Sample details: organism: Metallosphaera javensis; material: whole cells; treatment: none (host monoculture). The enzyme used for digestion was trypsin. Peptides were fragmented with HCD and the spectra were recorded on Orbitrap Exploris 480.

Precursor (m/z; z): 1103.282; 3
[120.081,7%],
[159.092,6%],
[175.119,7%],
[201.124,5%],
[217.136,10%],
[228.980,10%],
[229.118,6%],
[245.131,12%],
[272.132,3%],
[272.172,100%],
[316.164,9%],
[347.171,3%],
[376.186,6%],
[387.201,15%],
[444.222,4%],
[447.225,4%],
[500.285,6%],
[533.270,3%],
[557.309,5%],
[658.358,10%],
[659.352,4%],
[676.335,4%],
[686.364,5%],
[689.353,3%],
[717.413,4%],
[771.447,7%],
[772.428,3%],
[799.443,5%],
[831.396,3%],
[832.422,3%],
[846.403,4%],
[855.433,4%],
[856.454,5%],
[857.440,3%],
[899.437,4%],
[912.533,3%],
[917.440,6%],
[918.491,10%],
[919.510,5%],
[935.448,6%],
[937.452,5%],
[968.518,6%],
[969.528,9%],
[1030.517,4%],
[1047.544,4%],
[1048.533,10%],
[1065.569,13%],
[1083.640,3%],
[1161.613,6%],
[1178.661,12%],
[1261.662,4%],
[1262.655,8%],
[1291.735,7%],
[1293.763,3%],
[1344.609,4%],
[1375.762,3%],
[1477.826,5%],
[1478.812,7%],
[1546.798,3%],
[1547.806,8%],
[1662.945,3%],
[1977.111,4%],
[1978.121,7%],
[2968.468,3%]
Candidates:
- DIFAQTSTALIAVPFAALWLLFFITLGDPR, probability 90%
Mods: none
Theoretical neutral mass: 3306.8057 Da
Intensity explained: 66%
Bonds covered: 20 of 29
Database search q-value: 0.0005
Precursor neutral mass: 3306.824 Da
Annotation: {"175.119": "y1+ +R", "272.172": "y2+ +P", "387.201": "y3+ +D", "444.222": "y4+ +G", "557.309": "y5+ +L", "658.358": "y6+ +T", "771.447": "y7+ +I", "918.491": "y8+ +F", "1065.569": "y9+ +F", "1178.661": "y10+ +L", "1291.735": "y11+ +L", "1477.826": "y12+ +W", "1977.111": "y17+", "229.118": "b2+ +DI", "376.186": "b3+ +F", "447.225": "b4+ +A", "676.335": "b6+ +QT", "935.448": "b9+ +STA", "1048.533": "b10+ +L", "1161.613": "b11+ +I", "1047.544": "y9-H2O+", "846.403": "b8-H2O+", "917.440": "b9-H2O+", "1030.517": "b10-H2O+", "201.124": "a2+", "316.164": "int PFA", "347.171": "int FAQ", "500.285": "int PFAAL", "686.364": "int PFAALW", "120.081": "imm. F", "159.092": "imm. W", "1978.121": "y17+ iso1"}
Probable second peptide in the scan: MLVDSLGDITITNDGATILDK, charge 2, m/z 1103.07; its peaks: b2+ 245.131, y7+ 717.413, b8+ 831.396, y12+ 1261.662, y15+ 1546.798